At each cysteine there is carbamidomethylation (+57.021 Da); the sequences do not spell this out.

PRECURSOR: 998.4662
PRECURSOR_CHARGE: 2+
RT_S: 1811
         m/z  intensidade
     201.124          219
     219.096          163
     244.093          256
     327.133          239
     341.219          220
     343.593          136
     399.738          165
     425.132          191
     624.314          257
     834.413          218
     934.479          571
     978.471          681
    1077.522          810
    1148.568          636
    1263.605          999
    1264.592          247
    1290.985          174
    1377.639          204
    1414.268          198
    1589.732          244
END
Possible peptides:
1. SGPPERPQEVADNETVAAE | fairly confident
Modifications: none
Calculated monoisotopic mass: 1994.9181 Da
Error: -0.1 ppm
Bonds covered: 7 of 18
Species: Leishmania mexicana
Precursor neutral mass: 1994.918 Da
Residues the ladder does not order: S1-R6, P7-E9, E14-A17, A18-E19
Fragment ions:
- b(12), 1263.605
- b(10), 1077.522
- b(9), 978.471
- b(11), 1148.568
- b(6), 624.314
- internal NE, 244.093
- b(15)-H2O, 1589.732
- internal TV, 201.124
- b(13), 1377.639
- y(2), 219.096

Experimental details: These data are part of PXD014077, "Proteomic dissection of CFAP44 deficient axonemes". Sample species: Leishmania mexicana MHOM/GT/2001/U1103. Sample conditions: strain: MHOM/GT/2001/U1103 Cas9 T7; material: flagellar skeletons (axonemes) of promastigotes; genotype: parental (Cas9 T7); extract: detergent- and salt-insoluble flagellar skeleton fraction. The digest was prepared with trypsin. Spectra were recorded on Q Exactive using HCD fragmentation.